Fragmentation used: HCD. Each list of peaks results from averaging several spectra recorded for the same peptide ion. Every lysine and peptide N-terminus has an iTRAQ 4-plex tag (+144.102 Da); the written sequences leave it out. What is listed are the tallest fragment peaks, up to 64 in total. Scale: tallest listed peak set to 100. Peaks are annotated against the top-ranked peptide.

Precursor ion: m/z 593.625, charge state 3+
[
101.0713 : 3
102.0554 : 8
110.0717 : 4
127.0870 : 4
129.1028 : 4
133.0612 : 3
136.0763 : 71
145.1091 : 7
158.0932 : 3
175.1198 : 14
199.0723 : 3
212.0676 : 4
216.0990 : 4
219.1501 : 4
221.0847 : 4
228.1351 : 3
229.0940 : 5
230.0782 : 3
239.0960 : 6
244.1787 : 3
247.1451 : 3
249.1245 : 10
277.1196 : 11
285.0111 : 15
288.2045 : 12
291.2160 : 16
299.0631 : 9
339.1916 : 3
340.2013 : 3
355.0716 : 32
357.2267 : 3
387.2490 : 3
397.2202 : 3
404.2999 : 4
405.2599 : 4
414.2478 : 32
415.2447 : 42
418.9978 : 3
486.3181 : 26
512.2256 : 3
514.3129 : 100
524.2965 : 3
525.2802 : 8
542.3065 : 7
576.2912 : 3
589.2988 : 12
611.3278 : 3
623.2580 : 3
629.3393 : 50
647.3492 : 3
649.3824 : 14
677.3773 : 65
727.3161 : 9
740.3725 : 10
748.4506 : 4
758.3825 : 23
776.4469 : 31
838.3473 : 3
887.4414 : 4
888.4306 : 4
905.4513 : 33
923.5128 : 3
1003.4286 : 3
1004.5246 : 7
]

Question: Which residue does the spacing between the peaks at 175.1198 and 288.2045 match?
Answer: Spacing 113.0847 -> leucine or isoleucine (L/I), residue mass 113.0841.

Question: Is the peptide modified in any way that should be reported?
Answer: Yes, the peptide is modified: phosphorylation on S12.

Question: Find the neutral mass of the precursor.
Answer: The m/z less the proton mass (1.00728), all multiplied by 3, is 1777.853 Da.

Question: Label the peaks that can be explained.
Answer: y1 = 175.12, y2 = 288.20, y4 = 512.23, y6 = 727.32, y8 = 1003.43, b1 = 244.18, b3 = 415.24, b4 = 514.31, b5 = 677.38, b6 = 776.45, b7 = 923.51, y1-NH3 = 158.09, y3-H3PO4 = 357.23, y4-H3PO4 = 414.25, y5-H3PO4 = 542.31, y5-NH3 = 623.26, y6-H3PO4 = 629.34, y7-H3PO4 = 758.38, y7-H2O = 838.35, y8-H3PO4 = 905.45, y9-H3PO4 = 1004.52, a3 = 387.25, a4 = 486.32, a5 = 649.38, a6 = 748.45, SQ internal = 216.10, VF-CO internal = 219.15, VF internal = 247.15, FE-CO internal = 249.12, FE internal = 277.12, immonium Q = 101.07, immonium E = 102.06, immonium Y = 136.08, cleaved tag = 145.11

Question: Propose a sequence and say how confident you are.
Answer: VGNVYVFESQGS[+79.9663]IR
ID confidence: 0.99